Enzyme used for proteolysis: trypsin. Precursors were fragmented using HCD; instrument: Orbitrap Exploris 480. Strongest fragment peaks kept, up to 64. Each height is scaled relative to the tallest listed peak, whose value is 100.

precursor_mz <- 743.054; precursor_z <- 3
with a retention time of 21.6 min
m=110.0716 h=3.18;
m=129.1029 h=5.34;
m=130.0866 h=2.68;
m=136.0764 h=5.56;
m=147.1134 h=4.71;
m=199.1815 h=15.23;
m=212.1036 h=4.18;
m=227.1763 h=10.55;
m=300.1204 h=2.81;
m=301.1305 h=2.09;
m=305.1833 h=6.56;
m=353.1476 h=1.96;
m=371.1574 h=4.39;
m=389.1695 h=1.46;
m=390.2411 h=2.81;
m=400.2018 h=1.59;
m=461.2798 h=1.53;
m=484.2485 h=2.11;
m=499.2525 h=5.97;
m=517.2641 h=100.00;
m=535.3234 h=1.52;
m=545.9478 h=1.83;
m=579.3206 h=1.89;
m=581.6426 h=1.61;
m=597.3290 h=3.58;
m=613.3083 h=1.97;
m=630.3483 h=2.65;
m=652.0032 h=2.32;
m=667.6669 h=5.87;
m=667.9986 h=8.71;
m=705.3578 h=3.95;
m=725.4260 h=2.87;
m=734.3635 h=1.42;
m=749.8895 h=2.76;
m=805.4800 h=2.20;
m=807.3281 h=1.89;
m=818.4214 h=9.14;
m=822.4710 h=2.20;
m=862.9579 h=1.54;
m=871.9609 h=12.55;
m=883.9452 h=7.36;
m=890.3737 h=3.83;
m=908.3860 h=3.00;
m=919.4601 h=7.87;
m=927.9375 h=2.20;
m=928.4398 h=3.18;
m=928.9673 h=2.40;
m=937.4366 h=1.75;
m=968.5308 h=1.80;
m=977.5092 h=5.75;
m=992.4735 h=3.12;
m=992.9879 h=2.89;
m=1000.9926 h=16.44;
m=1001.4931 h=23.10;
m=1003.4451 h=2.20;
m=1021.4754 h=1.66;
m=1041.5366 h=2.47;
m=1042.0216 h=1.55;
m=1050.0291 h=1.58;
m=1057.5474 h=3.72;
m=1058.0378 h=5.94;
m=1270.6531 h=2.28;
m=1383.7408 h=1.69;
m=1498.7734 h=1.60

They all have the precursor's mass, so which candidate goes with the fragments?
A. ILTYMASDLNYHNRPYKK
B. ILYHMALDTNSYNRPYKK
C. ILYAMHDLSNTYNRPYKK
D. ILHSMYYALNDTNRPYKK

C

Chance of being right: 0.99
Peak annotations: 1001.4931 = y16 2+ iso1, 1000.9926 = y16 2+, 199.1815 = a2, 227.1763 = b2, 818.4214 = y13 2+, 667.9986 = y16 3+ iso1, 919.4601 = y15 2+, 883.9452 = y14 2+, 667.6669 = y16 3+, 136.0764 = immonium Y, 129.1029 = y1-H2O, 147.1134 = y1, 705.3578 = y17 3+, 1057.5474 = y17 2+, 110.0716 = immonium H, 992.4735 = y16-NH3 2+, 390.2411 = b3, 749.8895 = y12 2+, 130.0866 = y1-NH3, 1270.6531 = y10, 805.4800 = y6, 613.3083 = y15 3+, 968.5308 = y7, 1383.7408 = y11, 1498.7734 = y12, 461.2798 = b4, 535.3234 = y4